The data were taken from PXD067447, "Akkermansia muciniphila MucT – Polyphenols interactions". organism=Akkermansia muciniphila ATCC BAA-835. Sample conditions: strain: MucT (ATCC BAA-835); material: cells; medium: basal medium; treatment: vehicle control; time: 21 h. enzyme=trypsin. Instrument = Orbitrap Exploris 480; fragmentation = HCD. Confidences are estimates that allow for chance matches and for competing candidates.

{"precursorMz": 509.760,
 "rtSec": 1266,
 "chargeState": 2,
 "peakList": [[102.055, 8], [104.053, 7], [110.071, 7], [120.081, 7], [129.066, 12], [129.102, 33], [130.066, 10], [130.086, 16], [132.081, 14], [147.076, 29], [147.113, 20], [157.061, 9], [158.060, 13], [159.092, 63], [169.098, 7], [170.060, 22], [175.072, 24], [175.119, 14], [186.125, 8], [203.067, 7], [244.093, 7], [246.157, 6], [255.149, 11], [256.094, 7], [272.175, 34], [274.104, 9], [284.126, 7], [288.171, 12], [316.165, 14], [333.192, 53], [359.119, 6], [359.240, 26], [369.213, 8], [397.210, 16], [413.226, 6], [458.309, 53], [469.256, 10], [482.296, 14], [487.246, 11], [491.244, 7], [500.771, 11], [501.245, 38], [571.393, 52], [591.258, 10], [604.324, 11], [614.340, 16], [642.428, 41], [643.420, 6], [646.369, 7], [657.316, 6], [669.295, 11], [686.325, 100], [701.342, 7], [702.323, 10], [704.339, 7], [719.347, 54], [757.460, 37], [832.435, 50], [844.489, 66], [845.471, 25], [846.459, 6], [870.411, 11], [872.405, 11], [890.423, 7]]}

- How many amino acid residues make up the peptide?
  Residues: 7.

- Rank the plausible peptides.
  WIDRDWK (very high)

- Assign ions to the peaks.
  129.102 is y1-H2O | 130.086 is y1-NH3 | 147.113 is y1 | 159.092 is Imm-W | 272.175 is a2 | 316.165 is y2-NH3 | 333.192 is y2 | 501.245 is parent-NH3(2+) | 604.324 is y4 | 669.295 is b5-NH3 | 686.325 is b5 | 701.342 is y5-H2O | 702.323 is y5-NH3 | 719.347 is y5 | 832.435 is y6 | 872.405 is b6
Another precursor seems to contribute: SSSDALVLAR, charge 2, m/z 509.78; its peaks: 175.072 is b2 | 175.119 is y1 | 246.157 is y2 | 359.240 is y3 | 458.309 is y4 | 571.393 is y5 | 642.428 is y6 | 757.460 is y7 | 844.489 is y8